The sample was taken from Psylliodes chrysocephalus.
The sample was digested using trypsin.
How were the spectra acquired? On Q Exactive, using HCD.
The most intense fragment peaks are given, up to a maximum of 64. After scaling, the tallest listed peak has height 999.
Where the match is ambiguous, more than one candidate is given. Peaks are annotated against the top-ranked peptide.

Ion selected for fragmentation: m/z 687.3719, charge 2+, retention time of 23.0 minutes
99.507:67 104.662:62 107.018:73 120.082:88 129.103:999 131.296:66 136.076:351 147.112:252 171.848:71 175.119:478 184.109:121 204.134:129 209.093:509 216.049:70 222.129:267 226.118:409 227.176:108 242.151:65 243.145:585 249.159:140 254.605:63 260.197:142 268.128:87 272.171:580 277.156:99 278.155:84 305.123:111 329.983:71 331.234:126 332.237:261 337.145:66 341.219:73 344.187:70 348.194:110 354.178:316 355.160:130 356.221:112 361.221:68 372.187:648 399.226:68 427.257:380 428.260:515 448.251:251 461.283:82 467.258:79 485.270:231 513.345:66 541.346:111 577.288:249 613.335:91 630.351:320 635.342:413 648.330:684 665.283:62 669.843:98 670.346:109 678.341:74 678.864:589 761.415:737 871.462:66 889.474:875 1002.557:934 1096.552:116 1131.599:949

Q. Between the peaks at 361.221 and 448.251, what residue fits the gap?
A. Peak-to-peak difference 87.030; matches serine (S), residue mass 87.032.

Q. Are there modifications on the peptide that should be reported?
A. None to report.

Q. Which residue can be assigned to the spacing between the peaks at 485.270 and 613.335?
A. The residue matching the gap of 128.065 is glutamine (Q), residue mass 128.059.

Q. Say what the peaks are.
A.
175.119,y1 +R
361.221,y3 +SV
448.251,y4 +S
577.288,y5 +E
648.330,y6 +A
761.415,y7 +L
889.474,y8 +Q
1002.557,y9 +L
1131.599,y10 +E
630.351,y11++ +K
243.145,b2 +NK
372.187,b3 +E
485.270,b4 +L
613.335,b5 +Q
399.226,b7++ +LA
871.462,y8-H2O
226.118,b2-NH3
354.178,b3-H2O
355.160,b3-NH3
467.258,b4-H2O
678.864,precursor-NH3++
242.151,internal LQ

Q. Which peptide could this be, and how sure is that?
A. NKELQLAESSVR, 99%

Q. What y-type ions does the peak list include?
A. y1, y3, y4, y5, y6, y7, y8, y9, y10 and y11.

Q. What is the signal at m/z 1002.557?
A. You are looking at y9 at m/z 1002.557, which corresponds to the last 9 residues (LQLAESSVR), charge 1+.